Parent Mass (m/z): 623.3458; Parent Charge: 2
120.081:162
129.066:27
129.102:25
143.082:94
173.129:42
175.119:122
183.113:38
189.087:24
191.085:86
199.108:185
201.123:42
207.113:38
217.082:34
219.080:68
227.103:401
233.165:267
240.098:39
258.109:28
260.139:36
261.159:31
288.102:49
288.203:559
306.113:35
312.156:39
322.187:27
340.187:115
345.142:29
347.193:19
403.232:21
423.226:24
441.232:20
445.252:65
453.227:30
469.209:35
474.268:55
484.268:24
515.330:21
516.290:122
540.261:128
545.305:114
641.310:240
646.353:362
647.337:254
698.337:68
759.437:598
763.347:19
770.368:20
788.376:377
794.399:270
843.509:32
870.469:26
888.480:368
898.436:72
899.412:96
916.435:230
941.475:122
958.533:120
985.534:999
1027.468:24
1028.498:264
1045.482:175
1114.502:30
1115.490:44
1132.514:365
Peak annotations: 175.119 y1, 288.203 y2, 403.232 y3, 474.268 y4, 545.305 y5, 646.353 y6, 759.437 y7, 888.480 y8, 985.534 y9, 261.159 b2, 870.469 y8-H2O, 484.268 y9-H2O^2, 233.165 a2, 143.082 AA internal, 199.108 PE-CO internal, 227.103 PE internal, 258.109 AAD internal, 340.187 IPE internal, 441.232 PEIT internal, 120.081 imm. F
Candidates, best first:
#1 FIPEITAADIR, probability 0.99
Cleavages seen: 9 of 10
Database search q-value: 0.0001
Protein match: L-2-hydroxyglutarate dehydrogenase, mitochondrial (g.32141, A0A1B6GLC0)
Protein positions: 381-391
Order not fixed by the main ion series: F1-I2
Further peaks fit a co-eluting peptide: SMSFFMAGNVR (2+), giving 219.080 b2, 306.113 b3, 445.252 y4, 516.290 y5, 794.399 y7, 1028.498 y9

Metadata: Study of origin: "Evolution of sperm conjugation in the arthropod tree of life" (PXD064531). Experimental condition: organism: Cuerna striata; material: spermatostyles (pooled from several males); extract: SDS-PAGE gel slice, in-gel tryptic digest; fraction: gel slice 2. Cleavage enzyme: trypsin. The instrument used was Orbitrap Fusion Lumos.